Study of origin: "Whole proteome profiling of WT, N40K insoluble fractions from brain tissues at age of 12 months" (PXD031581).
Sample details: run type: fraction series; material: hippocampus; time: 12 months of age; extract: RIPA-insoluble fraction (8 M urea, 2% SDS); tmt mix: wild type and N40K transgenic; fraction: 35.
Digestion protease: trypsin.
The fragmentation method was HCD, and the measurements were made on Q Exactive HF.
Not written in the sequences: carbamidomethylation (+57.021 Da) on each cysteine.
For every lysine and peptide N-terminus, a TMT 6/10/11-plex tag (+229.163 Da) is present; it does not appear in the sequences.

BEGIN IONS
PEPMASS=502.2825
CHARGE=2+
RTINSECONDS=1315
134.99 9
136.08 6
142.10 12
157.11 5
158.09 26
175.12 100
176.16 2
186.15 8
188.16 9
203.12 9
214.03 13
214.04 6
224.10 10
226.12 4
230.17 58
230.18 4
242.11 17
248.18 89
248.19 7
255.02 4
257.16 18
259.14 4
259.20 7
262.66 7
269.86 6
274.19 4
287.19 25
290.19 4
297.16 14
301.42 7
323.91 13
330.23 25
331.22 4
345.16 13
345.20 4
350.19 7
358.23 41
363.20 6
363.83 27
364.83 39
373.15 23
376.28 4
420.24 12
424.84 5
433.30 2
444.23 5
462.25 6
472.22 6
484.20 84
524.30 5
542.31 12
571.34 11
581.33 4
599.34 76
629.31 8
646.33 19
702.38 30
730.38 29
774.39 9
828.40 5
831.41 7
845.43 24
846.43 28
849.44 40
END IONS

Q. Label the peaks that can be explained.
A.
* 157.11 = y1-H2O
* 158.09 = y1-NH3
* 175.12 = y1
* 224.10 = PSG-H2O internal
* 230.17 = cleaved tag
* 242.11 = PSG internal
* 257.16 = y2-NH3
* 259.20 = a1
* 274.19 = y2
* 287.19 = b1
* 330.23 = a2
* 358.23 = b2
* 373.15 = PSGM internal
* 462.25 = y4
* 472.22 = PSGMV internal
* 524.30 = b4-H2O
* 542.31 = b4
* 571.34 = a5
* 581.33 = b5-H2O
* 599.34 = b5
* 629.31 = y6-NH3
* 646.33 = y6
* 702.38 = a6
* 730.38 = b6

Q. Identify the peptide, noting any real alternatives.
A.
1. GAPSGMVR (99%)

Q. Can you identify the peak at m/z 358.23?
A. m/z 358.23 is identified as b2, representing the first 2 residues (GA), charge 1+.

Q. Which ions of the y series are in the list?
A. y1, y2, y4 and y6.